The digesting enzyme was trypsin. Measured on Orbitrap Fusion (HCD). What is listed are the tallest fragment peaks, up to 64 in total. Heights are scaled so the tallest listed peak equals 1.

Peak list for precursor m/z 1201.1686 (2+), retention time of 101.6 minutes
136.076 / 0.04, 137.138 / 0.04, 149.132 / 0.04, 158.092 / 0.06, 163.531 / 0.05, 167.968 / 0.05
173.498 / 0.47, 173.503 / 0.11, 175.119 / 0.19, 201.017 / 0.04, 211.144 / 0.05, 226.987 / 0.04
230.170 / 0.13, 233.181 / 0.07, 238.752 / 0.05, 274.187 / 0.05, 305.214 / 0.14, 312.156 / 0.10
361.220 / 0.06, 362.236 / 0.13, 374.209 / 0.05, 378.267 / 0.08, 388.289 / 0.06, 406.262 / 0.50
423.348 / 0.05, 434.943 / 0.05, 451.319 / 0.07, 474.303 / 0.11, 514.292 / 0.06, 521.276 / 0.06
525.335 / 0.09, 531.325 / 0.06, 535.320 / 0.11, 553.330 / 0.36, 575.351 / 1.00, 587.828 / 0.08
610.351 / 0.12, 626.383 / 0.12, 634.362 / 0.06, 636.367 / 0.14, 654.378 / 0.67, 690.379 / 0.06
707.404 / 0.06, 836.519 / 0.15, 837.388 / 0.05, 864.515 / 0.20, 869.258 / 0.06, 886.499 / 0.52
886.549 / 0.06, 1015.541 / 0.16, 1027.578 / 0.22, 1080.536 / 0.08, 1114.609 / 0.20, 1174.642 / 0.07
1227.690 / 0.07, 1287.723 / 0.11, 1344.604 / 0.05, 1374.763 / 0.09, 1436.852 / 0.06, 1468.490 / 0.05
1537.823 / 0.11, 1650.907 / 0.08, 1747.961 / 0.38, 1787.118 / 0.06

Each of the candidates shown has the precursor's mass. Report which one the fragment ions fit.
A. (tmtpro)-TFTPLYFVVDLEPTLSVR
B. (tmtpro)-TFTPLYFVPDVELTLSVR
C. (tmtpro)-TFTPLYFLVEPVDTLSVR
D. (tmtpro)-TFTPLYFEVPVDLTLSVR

C, that is, (tmtpro)-TFTPLYFLVEPVDTLSVR. b and y ions matched in the spectrum: 16 for A, 16 for B, 21 for C and 16 for D.

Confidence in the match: 99%
Interpreted peaks: 136.076 = immonium Y; 158.092 = y1-NH3; 175.119 = y1; 211.144 = internal PL; 274.187 = y2; 305.214 = intact tag; 312.156 = internal PVD; 361.220 = y3; 374.209 = internal PLY; 378.267 = a1; 406.262 = b1; 474.303 = y4; 521.276 = internal PLYF; 525.335 = a2; 535.320 = b2-H2O; 553.330 = b2; 575.351 = y5; 626.383 = a3; 634.362 = internal PLYFL; 636.367 = b3-H2O; 654.378 = b3; 690.379 = y6; 836.519 = a5; 864.515 = b5; 886.499 = y8; 1015.541 = y9; 1027.578 = b6; 1114.609 = y10; 1174.642 = b7; 1227.690 = y11; 1287.723 = b8; 1374.763 = y12; 1537.823 = y13; 1650.907 = y14; 1747.961 = y15